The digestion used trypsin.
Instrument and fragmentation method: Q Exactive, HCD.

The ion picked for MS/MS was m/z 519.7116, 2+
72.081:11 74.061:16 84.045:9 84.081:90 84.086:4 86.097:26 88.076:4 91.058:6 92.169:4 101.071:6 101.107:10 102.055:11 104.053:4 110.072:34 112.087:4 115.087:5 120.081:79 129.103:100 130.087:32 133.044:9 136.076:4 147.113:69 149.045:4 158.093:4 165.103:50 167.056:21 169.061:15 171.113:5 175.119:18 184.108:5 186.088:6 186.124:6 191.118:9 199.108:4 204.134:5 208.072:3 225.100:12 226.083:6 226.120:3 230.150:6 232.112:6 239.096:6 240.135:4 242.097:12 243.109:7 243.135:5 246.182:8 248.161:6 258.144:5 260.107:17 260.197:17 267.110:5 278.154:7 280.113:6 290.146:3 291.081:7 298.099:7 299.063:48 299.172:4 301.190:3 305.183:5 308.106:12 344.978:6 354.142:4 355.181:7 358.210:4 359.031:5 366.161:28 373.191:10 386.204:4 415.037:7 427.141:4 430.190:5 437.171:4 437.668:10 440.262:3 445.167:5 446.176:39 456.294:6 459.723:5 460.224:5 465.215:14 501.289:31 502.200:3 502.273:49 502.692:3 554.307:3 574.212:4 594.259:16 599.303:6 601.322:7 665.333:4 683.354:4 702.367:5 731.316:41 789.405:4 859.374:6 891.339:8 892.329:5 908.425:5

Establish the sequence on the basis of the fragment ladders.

Neutral mass 1037.409 Da (precursor m/z 519.7116, 2+).

y ladder, starting at 19.018 for water plus a proton, read from the C-terminus:
y1 147.113: +128.095 = K
y2 248.161: +101.048 = T
y3 305.183: +57.022 = G
y4 465.215: +160.032 = C(+57.02)
y5 594.259: +129.044 = E
y6 731.316: +137.057 = H
y7 891.339: +160.023 = C(+57.02)
Going from the last y ion to the whole peptide (MH+): 147.08 = F

b ladder, read from the N-terminal end, beginning with a proton (1.007):
b2 308.106: +307.099 = a gap that may be C(+57.02) + F (this step gives no order)
b3 445.167: +137.061 = H
b4 574.212: +129.045 = E

Match: FC(+57.02)HEC(+57.02)GTK, calculated mass 1037.406 Da.

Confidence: very high
What each peak is: 74.061 (imm T), 84.045 (imm E-H2O), 84.081 (imm K-NH3), 101.107 (imm K), 102.055 (imm E), 110.072 (imm H), 120.081 (imm F), 129.103 (y1-H2O), 130.087 (y1-NH3), 133.044 (imm C(cam)), 147.113 (y1), 230.150 (y2-H2O), 248.161 (y2), 280.113 (a2), 305.183 (y3), 308.106 (b2), 366.161 (y6++), 427.141 (int(C(+57.02)HE)), 437.171 (y7-H2O++), 437.668 (y7-NH3++), 445.167 (b3), 446.176 (y7++), 465.215 (y4), 574.212 (b4), 594.259 (y5), 731.316 (y6), 891.339 (y7)